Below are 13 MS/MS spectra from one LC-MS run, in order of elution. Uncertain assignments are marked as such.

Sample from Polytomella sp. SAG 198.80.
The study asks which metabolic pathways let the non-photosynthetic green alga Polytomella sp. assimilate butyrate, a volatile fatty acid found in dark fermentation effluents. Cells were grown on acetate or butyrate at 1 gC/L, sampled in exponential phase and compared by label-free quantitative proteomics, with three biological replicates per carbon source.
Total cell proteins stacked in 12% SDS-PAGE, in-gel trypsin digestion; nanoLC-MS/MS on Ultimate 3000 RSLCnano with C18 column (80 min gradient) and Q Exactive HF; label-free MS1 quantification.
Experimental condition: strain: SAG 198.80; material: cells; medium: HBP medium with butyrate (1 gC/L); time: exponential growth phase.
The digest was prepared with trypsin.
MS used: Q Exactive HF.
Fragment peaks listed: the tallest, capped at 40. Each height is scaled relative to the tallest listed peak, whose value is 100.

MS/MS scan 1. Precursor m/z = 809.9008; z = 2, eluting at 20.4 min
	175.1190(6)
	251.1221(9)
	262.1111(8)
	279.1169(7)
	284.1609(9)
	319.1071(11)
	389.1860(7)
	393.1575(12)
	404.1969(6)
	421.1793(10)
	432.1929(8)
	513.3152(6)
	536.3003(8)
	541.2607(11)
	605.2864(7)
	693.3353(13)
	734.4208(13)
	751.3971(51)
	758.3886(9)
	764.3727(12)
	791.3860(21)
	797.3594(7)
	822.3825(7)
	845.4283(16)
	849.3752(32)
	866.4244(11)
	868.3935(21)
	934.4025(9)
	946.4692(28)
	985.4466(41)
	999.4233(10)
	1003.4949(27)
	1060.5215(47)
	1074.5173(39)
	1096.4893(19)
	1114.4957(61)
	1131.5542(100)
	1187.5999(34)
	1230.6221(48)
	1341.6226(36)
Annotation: 175.1190 -> y(1) +R; 513.3152 -> y(5); 758.3886 -> y(7) +NM; 845.4283 -> y(8) +S; 946.4692 -> y(9) +T; 1060.5215 -> y(10) +N; 1131.5542 -> y(11) +A; 1230.6221 -> y(12) +V; 389.1860 -> b(3) +TC(+71.04)L
Peptide call: TC(+71.04)LVANTSNMPVAAR, moderate, 70% / something unlisted, very low, 30%

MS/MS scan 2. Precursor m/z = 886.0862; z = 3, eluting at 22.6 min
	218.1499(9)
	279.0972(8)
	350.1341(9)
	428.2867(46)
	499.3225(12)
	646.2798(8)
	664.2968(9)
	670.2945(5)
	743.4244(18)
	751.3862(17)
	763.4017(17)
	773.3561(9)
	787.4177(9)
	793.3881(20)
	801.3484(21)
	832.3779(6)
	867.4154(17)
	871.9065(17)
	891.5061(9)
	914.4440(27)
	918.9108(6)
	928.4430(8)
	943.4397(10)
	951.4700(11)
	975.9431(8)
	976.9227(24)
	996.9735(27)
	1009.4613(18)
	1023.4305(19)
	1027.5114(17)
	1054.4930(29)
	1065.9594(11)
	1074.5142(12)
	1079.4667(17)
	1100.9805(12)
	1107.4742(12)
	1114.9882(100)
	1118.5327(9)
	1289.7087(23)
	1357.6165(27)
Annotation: none
Peptide call: no confident match

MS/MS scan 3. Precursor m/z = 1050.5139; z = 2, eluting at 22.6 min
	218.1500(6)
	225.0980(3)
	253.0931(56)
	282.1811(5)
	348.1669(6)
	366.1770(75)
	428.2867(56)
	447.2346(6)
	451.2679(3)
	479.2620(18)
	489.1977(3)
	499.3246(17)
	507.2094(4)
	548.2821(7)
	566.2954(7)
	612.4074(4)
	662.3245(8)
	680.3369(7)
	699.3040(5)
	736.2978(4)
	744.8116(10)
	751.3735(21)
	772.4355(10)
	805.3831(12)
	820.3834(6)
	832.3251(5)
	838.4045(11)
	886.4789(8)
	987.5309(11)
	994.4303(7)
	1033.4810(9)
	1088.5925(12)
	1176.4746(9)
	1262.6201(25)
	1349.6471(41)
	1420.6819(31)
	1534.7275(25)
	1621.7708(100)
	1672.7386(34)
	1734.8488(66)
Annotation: 218.1500 -> y(2) +AK; 428.2867 -> y(4) +PL; 499.3246 -> y(5) +A; 612.4074 -> y(6) +L; 772.4355 -> y(7) +C(+57.02); 886.4789 -> y(8) +N; 987.5309 -> y(9) +T; 1262.6201 -> y(11) +C(+71.04)T; 1349.6471 -> y(12) +S; 1420.6819 -> y(13) +A; 1534.7275 -> y(14) +N; 1621.7708 -> y(15) +S; 1734.8488 -> y(16) +I; 253.0931 -> b(2) +DH; 366.1770 -> b(3) +I; 479.2620 -> b(4) +I; 566.2954 -> b(5) +S; 680.3369 -> b(6) +N; 751.3735 -> b(7) +A; 838.4045 -> b(8) +S; 744.8116 -> b(13)^2+; 1672.7386 -> b(15) +LA; 348.1669 -> b(3)-H2O; 548.2821 -> b(5)-H2O; 662.3245 -> b(6)-H2O; 820.3834 -> b(8)-H2O; 994.4303 -> b(9)-H2O; 736.2978 -> b(13)-NH3^2+; 225.0980 -> a(2); 451.2679 -> a(4); 282.1811 -> internal LAP
Peptide call: DHIISNASC(+71.04)TTNC(+57.02)LAPLAK, moderate, 75% / something unlisted, very low, 25%

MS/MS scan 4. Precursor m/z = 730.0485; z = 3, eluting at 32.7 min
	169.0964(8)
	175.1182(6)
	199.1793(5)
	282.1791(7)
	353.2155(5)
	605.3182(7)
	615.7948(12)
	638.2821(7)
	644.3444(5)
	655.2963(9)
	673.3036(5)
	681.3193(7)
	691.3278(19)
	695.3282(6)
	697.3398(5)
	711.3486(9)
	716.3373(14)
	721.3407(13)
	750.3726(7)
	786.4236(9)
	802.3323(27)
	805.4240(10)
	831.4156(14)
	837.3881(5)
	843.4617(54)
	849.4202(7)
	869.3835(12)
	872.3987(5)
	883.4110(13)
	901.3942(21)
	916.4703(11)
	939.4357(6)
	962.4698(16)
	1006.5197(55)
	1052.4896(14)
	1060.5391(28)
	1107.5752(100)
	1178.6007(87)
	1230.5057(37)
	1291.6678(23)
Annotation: none
Peptide call: unassigned

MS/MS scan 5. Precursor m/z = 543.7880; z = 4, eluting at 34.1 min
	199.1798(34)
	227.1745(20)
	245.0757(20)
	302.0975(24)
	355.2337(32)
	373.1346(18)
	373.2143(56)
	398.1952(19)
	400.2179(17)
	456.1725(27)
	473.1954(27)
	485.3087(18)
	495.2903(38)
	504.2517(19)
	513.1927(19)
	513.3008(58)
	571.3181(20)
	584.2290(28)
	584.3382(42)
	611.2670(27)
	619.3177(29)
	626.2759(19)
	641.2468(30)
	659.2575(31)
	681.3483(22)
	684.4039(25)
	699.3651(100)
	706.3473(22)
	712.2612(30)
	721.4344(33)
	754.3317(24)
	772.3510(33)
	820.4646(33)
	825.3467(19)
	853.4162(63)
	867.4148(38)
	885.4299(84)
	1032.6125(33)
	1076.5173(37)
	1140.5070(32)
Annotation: none
Peptide call: unassigned

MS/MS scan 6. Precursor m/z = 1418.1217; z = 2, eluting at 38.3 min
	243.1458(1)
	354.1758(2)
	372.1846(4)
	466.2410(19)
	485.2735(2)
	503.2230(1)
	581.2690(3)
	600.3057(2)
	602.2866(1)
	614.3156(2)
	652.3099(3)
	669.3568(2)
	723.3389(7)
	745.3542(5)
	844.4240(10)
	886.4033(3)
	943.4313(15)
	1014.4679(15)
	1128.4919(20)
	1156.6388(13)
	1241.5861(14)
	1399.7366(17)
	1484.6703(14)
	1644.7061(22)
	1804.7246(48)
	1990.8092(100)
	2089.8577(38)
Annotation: 466.2410 -> y(4); 581.2690 -> y(5) +D; 652.3099 -> y(6) +A; 723.3389 -> y(7) +A; 886.4033 -> y(8) +Y; 943.4313 -> y(9) +G; 1014.4679 -> y(10) +A; 1128.4919 -> y(11) +N; 1241.5861 -> y(12) +L; 1484.6703 -> y(14) +NE; 1644.7061 -> y(15) +C(+57.02); 1804.7246 -> y(16) +C(+57.02); 1990.8092 -> y(17) +W; 2089.8577 -> y(18) +V; 243.1458 -> b(2) +NK; 372.1846 -> b(3) +E; 485.2735 -> b(4) +L; 614.3156 -> b(5) +E; 745.3542 -> b(6) +M; 844.4240 -> b(7) +V; 354.1758 -> b(3)-H2O
Peptide call: NKELEMVWC(+57.02)C(+57.02)NELNAGYAADGYAR via the M+1 peak, very high, 99%

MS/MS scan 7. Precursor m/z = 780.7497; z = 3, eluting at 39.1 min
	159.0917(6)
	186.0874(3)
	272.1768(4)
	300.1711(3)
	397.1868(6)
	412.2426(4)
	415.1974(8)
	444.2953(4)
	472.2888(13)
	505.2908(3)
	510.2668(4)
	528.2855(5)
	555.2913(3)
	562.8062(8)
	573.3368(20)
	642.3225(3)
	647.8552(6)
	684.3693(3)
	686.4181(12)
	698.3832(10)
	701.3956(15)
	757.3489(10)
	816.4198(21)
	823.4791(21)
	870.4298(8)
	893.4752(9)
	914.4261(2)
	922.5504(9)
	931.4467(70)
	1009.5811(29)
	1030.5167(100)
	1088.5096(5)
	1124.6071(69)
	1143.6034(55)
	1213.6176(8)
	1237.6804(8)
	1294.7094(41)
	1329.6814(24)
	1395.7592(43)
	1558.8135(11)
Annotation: 472.2888 -> y(4); 573.3368 -> y(5) +T; 686.4181 -> y(6) +I; 823.4791 -> y(7) +H; 412.2426 -> y(7)^2+; 922.5504 -> y(8) +V; 1009.5811 -> y(9) +S; 505.2908 -> y(9)^2+; 1124.6071 -> y(10) +N(+0.98); 562.8062 -> y(10)^2+; 1237.6804 -> y(11) +I; 1294.7094 -> y(12) +G; 647.8552 -> y(12)^2+; 1395.7592 -> y(13) +T; 698.3832 -> y(13)^2+; 1558.8135 -> y(14) +Y; 893.4752 -> y(17)^2+ +GGL; 186.0874 -> b(2) +GQ; 555.2913 -> b(5) +QQL
Peptide call: GQQQLGGLYTGIN(+0.98)SVHITPLSR, very high, 99%

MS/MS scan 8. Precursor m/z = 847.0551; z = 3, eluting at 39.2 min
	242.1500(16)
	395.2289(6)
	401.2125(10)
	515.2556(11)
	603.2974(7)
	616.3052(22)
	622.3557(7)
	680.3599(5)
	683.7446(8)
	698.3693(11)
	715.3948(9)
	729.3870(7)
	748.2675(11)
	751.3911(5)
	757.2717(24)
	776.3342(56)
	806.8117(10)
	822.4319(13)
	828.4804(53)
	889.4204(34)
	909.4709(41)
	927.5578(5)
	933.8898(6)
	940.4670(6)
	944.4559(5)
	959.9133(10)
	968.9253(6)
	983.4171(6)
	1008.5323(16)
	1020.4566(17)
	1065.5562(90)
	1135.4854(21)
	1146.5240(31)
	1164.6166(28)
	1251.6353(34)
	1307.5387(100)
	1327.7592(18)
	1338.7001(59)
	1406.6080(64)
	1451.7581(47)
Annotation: 828.4804 -> y(8); 927.5578 -> y(9) +V; 940.4670 -> y(17)^2+; 757.2717 -> b(13)^2+; 806.8117 -> b(14)^2+ +V; 683.7446 -> b(12)-H2O^2+; 748.2675 -> b(13)-H2O^2+
Peptide call: ENTEGEYSGLEHEVVPGVVESLK and a calcium ion in place of two protons (+37.947 Da), position not fixed by the fragments, low, 40% / something unlisted, low, 60%

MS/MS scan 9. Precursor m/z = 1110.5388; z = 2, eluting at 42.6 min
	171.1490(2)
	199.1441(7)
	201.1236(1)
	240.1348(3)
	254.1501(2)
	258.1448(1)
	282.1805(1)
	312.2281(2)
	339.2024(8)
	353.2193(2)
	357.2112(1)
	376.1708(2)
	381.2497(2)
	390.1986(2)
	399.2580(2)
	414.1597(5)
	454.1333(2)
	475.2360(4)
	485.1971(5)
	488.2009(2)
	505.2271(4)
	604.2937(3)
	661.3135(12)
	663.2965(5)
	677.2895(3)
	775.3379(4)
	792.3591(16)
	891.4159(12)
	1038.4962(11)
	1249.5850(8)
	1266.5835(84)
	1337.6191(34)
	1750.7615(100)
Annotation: 390.1986 -> y(3) +NEK; 505.2271 -> y(4) +N(+0.98); 604.2937 -> y(5) +V; 661.3135 -> y(6) +G; 792.3591 -> y(7) +M; 891.4159 -> y(8) +V; 1038.4962 -> y(9) +F; 1266.5835 -> y(11) +PM; 1337.6191 -> y(12) +A; 1750.7615 -> y(16); 199.1441 -> b(2) +VV; 312.2281 -> b(3) +I; 399.2580 -> b(4) +S; 258.1448 -> y(2)-H2O; 488.2009 -> y(4)-NH3; 775.3379 -> y(7)-NH3; 381.2497 -> b(4)-H2O; 171.1490 -> a(2); 201.1236 -> internal IS; 376.1708 -> internal PMF; 414.1597 -> internal PSND; 475.2360 -> internal PMFV; 485.1971 -> internal PSNDA; 663.2965 -> internal PMFVMG
Peptide call: VVISAPSNDAPMFVMGVN(+0.98)NEK, high, 90% / VVISAPSNDAPMFVMGVNN(+0.98)EK, very low, 5%

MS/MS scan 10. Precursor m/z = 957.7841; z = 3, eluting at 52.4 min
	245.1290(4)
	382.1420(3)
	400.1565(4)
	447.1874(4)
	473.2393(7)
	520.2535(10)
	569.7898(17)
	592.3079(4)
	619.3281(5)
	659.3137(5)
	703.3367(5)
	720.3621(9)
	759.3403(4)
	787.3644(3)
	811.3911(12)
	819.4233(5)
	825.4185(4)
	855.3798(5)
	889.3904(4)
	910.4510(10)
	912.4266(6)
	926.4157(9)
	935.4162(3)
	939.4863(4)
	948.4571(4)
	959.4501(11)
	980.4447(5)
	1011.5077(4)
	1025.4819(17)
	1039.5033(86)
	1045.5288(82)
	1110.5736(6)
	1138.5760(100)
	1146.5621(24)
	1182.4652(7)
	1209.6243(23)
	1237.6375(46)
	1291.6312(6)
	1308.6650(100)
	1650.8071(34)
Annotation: 400.1565 -> y(3) +M(+15.99)AY; 811.3911 -> b(7); 910.4510 -> b(8) +V; 1039.5033 -> b(9) +E; 520.2535 -> b(9)^2+; 1138.5760 -> b(10) +V; 569.7898 -> b(10)^2+; 1237.6375 -> b(11) +V; 619.3281 -> b(11)^2+; 1308.6650 -> b(12) +A; 1650.8071 -> b(15) +IND; 382.1420 -> y(3)-H2O; 1291.6312 -> b(12)-NH3; 939.4863 -> b(17)-NH3^2+; 1146.5621 -> b(21)-NH3^2+; 1011.5077 -> a(9); 1110.5736 -> a(10); 245.1290 -> internal PF; 473.2393 -> internal DPFI
Peptide call: IAEERPDVEVVAINDPFIDGEYM(+15.99)AY, high, 90%

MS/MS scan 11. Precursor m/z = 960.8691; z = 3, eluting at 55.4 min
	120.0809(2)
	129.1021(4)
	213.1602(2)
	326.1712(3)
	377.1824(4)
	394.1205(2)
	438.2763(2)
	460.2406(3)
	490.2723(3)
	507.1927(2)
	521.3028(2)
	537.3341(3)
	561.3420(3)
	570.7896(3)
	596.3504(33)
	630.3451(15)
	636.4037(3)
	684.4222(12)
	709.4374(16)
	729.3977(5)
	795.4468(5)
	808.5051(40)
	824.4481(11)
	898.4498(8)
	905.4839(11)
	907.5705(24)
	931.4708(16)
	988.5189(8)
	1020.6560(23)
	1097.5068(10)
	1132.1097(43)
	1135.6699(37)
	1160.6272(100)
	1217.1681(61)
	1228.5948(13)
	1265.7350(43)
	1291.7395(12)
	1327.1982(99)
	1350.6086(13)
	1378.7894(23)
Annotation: 596.3504 -> y(6); 709.4374 -> y(7) +I; 808.5051 -> y(8) +V; 907.5705 -> y(9) +V; 1020.6560 -> y(10) +L; 1135.6699 -> y(11) +D; 1378.7894 -> y(14) +SGV; 1132.1097 -> y(22)^2+; 1160.6272 -> y(23)^2+ +G; 1217.1681 -> y(24)^2+ +L; 1327.1982 -> y(26)^2+ +GY; 561.3420 -> b(5); 213.1602 -> internal LV
Peptide call: VKGYLGPDQLPQALSGVDLVVIPAGVPR, carrying a sodium ion in place of a proton (+21.982 Da) at an undetermined site, low, 40% / something unlisted, low, 60%

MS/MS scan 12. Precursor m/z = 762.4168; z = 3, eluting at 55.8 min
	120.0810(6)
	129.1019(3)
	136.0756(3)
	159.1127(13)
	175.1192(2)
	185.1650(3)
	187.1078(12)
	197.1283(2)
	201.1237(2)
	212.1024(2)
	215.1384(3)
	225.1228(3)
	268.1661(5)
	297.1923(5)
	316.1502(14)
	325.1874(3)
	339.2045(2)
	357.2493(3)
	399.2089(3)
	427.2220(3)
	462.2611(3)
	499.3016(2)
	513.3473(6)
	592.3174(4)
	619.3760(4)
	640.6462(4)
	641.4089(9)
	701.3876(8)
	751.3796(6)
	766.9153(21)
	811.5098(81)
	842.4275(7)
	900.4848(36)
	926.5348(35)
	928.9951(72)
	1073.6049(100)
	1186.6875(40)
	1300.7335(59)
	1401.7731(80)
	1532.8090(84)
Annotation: 357.2493 -> y(3) +PLK; 513.3473 -> y(4) +R; 641.4089 -> y(5) +Q; 811.5098 -> y(7) +GI; 926.5348 -> y(8) +D; 1073.6049 -> y(9) +F; 1186.6875 -> y(10) +I; 1300.7335 -> y(11) +N; 1401.7731 -> y(12) +T; 701.3876 -> y(12)^2+; 1532.8090 -> y(13) +M; 766.9153 -> y(13)^2+; 900.4848 -> y(16)^2+ +PGI; 928.9951 -> y(17)^2+ +G; 187.1078 -> b(2) +SV; 316.1502 -> b(3) +E; 129.1019 -> y(1)-H2O; 159.1127 -> a(2); 212.1024 -> internal GPG; 268.1661 -> internal LGP; 325.1874 -> internal LGPG; 120.0810 -> imm(F)
Peptide call: SVELGPGIMTNIFDGIQRPLK, very high, 99%

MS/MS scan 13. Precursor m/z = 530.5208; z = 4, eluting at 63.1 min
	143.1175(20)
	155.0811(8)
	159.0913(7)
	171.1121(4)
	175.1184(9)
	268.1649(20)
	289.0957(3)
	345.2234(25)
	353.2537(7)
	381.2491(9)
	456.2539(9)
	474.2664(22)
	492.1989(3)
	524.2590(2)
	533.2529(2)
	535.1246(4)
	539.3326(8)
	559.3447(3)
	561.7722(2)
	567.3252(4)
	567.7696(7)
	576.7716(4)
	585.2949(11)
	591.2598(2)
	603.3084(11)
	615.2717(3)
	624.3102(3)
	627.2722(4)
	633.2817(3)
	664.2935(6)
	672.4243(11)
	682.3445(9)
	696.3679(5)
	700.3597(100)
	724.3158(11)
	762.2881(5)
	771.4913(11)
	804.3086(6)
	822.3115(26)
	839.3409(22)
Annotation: 175.1184 -> y(1) +R; 345.2234 -> y(3) +GI; 474.2664 -> y(4) +E; 603.3084 -> y(5) +E; 700.3597 -> y(6) +P; 839.3409 -> y(7) +D(+23.96); 576.7716 -> y(10)^2+ +SLL; 171.1121 -> b(2) +GI; 268.1649 -> b(3) +P; 456.2539 -> y(4)-H2O; 585.2949 -> y(5)-H2O; 682.3445 -> y(6)-H2O; 822.3115 -> y(7)-NH3; 524.2590 -> y(9)-H2O^2+; 567.7696 -> y(10)-H2O^2+; 143.1175 -> a(2); 155.0811 -> internal PG; 381.2491 -> internal IPGL; 567.3252 -> internal PGLLW; 696.3679 -> internal PGLLWE; 159.0913 -> imm(W)
Peptide call: GIPGLLWETSLLDPEEGIR, carrying an aluminium ion in place of three protons (+23.958 Da) at an undetermined site, high, 90%